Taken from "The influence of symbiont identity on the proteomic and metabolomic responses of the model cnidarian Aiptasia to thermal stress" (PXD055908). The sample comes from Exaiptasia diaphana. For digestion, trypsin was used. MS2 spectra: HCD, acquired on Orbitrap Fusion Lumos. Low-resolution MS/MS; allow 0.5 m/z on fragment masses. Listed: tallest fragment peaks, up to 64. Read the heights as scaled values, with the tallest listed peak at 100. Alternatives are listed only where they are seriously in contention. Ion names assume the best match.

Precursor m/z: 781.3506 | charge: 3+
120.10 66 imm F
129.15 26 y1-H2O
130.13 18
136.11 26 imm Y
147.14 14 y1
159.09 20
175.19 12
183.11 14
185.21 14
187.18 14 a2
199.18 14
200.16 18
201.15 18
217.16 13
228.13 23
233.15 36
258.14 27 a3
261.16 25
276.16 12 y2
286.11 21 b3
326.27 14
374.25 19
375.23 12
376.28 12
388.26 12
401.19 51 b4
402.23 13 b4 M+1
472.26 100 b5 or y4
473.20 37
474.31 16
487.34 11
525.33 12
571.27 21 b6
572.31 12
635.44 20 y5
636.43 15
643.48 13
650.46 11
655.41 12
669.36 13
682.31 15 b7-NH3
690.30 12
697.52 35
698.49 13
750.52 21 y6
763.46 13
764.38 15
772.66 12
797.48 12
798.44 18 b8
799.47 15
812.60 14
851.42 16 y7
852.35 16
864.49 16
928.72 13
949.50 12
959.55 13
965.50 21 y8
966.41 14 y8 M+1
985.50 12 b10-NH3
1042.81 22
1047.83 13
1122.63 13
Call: C(pyrocam)AADAVQVFGGNGFNTDYPVEK, possible, 60%
Observed mass: 2341.030 Da